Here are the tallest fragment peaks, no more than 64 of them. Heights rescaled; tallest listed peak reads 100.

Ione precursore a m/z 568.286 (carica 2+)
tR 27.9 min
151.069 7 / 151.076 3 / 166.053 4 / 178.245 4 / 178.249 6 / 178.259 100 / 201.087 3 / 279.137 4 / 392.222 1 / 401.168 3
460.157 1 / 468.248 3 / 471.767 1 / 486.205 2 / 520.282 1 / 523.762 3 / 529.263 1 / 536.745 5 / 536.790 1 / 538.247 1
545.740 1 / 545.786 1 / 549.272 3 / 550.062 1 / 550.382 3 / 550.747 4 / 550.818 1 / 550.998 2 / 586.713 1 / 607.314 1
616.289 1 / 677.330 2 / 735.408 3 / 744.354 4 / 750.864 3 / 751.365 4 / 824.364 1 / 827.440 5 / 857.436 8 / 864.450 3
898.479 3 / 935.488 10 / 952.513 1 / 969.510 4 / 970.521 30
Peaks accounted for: 166.05 -> y1 +M(+15.99), 279.14 -> y2 +I, 392.22 -> y3 +L, 520.28 -> y4 +Q, 607.31 -> y5 +S, 735.41 -> y6 +K, 864.45 -> y7 +E, 935.49 -> y8 +A, 468.25 -> y8^2, 201.09 -> b2 +AE, 401.17 -> b4 +AE, 529.26 -> b5 +K, 616.29 -> b6 +S, 744.35 -> b7 +Q, 857.44 -> b8 +L, 970.52 -> b9 +I, 523.76 -> y9-H2O^2, 952.51 -> b9-H2O
Top candidate: AEAEKSQLIM(+15.99) (99%)
PTMs: oxidation on M10
Molecular formula: C47H82N12O18S
Calculated mass: 1134.5591 Da
Intensity explained: 34%
Backbone bonds with an ion: 8 of 9
Precursor neutral mass: 1134.557 Da
Order not fixed by the main ion series: A1-E2

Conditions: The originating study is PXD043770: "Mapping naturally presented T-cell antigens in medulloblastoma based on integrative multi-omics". Sample organism: Homo sapiens. The sample: material: brain tumor tissue; clinical group: medulloblastoma; extract: HLA class I immunoprecipitation (W6/32). Peptides analyzed as is, no protease digest. Mass spectrometer Orbitrap Fusion Lumos, fragmentation CID.